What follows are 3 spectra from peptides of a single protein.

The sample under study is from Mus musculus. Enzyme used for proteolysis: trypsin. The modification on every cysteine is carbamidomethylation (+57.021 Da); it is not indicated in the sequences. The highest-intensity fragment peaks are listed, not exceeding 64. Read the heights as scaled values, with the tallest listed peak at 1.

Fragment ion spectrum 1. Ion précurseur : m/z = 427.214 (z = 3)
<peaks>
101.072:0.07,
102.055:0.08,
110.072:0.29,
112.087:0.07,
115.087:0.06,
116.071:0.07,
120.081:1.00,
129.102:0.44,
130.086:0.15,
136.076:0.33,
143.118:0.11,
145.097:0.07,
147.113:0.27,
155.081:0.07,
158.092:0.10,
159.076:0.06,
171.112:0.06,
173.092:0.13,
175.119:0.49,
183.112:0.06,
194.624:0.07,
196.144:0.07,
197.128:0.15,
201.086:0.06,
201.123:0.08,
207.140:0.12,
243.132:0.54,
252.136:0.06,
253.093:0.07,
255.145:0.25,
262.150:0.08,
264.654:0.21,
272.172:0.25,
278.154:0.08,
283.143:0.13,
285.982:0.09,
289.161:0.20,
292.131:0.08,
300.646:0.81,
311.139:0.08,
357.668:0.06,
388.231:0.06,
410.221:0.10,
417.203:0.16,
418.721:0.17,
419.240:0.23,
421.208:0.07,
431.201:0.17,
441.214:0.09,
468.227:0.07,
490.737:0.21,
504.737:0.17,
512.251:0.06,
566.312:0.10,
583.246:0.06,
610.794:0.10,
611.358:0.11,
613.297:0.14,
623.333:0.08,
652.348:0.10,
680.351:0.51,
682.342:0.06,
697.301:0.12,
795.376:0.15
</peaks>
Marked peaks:
ion	m/z
y1 +R	175.119
y2 +P	272.172
y3 +F	419.240
y4 +F	566.312
y5 +G	623.333
y6 +G	680.351
y7 +D	795.376
b4 2+	243.132
b5 2+ +D	300.646
b7 2+ +GG	357.668
b8 2+ +F	431.201
b9 2+ +F	504.737
y1-NH3	158.092
y2-NH3	255.145
b4-NH3	468.227
b5-NH3 2+	292.131
b7-NH3	697.301
precursor-H2O 3+	421.208
Imm-R-NH3	112.087
Imm-F	120.081
ID: RRGDDGGFFPR [0.99]

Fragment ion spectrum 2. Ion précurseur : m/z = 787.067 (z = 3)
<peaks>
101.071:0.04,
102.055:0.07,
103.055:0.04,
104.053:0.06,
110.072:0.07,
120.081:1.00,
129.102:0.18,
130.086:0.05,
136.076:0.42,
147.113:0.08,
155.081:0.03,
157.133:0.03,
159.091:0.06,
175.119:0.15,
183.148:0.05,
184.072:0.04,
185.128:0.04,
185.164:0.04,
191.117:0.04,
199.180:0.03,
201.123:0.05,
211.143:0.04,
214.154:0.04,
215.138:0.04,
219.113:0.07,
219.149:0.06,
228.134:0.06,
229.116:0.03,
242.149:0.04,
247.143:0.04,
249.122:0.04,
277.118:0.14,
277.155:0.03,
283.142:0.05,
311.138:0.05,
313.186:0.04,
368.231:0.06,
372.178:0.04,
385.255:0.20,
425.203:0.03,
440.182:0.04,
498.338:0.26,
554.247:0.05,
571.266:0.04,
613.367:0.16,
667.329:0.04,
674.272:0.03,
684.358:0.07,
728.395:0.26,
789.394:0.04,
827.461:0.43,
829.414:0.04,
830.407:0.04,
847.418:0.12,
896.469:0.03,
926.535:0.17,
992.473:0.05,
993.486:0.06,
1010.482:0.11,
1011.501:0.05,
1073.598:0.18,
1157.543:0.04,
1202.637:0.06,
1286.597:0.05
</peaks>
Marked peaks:
ion	m/z
y1 +R	175.119
y3 +PI	385.255
y4 +L	498.338
y5 +D	613.367
y6 +D	728.395
y7 +V	827.461
y8 +V	926.535
y9 +F	1073.598
y10 +E	1202.637
b3 +QAI	313.186
b5 +EE	571.266
b6 +L	684.358
b7 +Y	847.418
b8 +Y	1010.482
b9 +F	1157.543
b10 +E	1286.597
y3-NH3	368.231
b4-NH3	425.203
b5-NH3	554.247
b6-NH3	667.329
b7-H2O	829.414
b8-H2O	992.473
a1	101.071
int. AI-CO	157.133
int. LP-CO	183.148
int. AI	185.128
int. DL-CO	201.123
int. LP	211.143
int. FV-CO	219.149
int. DL	229.116
int. FV	247.143
int. FE-CO	249.122
int. FE	277.118
int. LY	277.155
int. YF-CO	283.142
int. YF	311.138
int. IEE	372.178
int. YFE	440.182
Imm-E	102.055
Imm-F	120.081
Imm-Y	136.076
ID: QAIEELYYFEFVVDDLPIR [0.99]

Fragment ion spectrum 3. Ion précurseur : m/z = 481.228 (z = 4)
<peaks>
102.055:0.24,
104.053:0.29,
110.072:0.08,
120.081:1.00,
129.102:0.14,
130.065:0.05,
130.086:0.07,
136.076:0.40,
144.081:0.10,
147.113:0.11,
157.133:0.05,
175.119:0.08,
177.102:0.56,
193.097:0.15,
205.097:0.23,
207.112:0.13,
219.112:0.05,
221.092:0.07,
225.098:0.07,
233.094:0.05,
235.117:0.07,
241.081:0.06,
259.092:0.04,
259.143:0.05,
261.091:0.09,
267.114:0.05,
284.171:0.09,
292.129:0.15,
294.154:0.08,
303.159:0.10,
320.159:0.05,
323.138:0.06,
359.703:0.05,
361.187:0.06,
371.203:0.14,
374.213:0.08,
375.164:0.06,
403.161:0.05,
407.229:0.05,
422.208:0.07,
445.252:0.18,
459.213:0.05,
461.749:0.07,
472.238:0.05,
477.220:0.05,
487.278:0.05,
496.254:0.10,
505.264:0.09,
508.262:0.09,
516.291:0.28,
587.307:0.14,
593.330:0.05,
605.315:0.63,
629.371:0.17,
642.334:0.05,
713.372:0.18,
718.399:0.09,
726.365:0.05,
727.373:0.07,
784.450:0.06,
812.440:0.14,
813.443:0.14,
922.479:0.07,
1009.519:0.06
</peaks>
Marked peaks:
ion	m/z
y1 +K	147.113
y2 +H	284.171
y3 +S	371.203
y4 +H	508.262
y5 +P	605.315
y5 2+	303.159
y6 +L	718.399
y6 2+	359.703
y8 2+ +GF	461.749
y9 +S	1009.519
y9 2+	505.264
b2 +GF	205.097
b4 +VG	361.187
y1-H2O	129.102
y1-NH3	130.086
y5-H2O	587.307
y5-H2O 2+	294.154
y9-H2O 2+	496.254
a2	177.102
int. GY-CO	193.097
int. GY	221.092
int. HS	225.098
int. ME-CO	233.094
int. PH	235.117
int. EE-H2O	241.081
int. EE	259.092
int. ME	261.091
int. SGF	292.129
int. VGY	320.159
Imm-E	102.055
Imm-M	104.053
Imm-H	110.072
Imm-F	120.081
Imm-Y	136.076
ID: GFVGYMEESGFLPHSHK [0.99]
Likely interfering peptide: LRGWEAVLAAAQR [z=3] - y1 175.119, y3 374.213, y4 445.252, y5 516.291, y6 629.371, b5 642.334, b6 713.372, b7 812.440

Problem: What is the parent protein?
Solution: Transmembrane 9 superfamily member 1 (Tm9sf1, Q9DBU0).

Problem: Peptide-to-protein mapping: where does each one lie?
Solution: QAIEELYYFEFVVDDLPIR (121-139), GFVGYMEESGFLPHSHK (140-156), RRGDDGGFFPR (220-230).

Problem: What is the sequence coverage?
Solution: The covered part amounts to 47 of 606 residues (8%).